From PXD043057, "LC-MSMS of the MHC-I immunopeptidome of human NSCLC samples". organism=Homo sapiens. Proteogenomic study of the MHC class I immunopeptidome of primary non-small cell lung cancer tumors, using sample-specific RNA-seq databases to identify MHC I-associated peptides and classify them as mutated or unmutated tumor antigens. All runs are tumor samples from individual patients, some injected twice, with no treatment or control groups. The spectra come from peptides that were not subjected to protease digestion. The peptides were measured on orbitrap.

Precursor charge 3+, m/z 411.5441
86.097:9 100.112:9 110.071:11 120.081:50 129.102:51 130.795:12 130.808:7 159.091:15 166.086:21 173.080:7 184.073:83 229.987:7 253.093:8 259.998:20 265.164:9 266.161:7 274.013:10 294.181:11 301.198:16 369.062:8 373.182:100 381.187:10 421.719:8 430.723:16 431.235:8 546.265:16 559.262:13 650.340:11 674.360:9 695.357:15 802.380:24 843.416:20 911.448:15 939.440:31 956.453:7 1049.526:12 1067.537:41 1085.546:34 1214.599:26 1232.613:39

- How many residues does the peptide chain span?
  Its length is 9 residues.

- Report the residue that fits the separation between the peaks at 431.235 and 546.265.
  Measured gap 115.030 versus residue mass 115.027: a match to aspartate (D).

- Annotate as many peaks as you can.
  166.086: y1 +F
294.181: y2 +K
431.235: y3 +H
546.265: y4 +D
674.360: y5 +K
430.723: y6++ +W
373.182: b3 +TRD
559.262: b4 +W
802.380: b6 +KD
939.440: b7 +H
1067.537: b8 +K
843.416: y6-NH3
421.719: y6-H2O++
1049.526: b8-H2O
911.448: a7
1232.613: prec
253.093: DH internal
266.161: HK internal
381.187: KDH internal
110.071: H immonium
120.081: F immonium
159.091: W immonium

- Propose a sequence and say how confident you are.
  1. TRDWKDHKF - 0.99

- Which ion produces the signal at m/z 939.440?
  That's b7 at m/z 939.440, in other words the first 7 residues (TRDWKDH), charge 1+.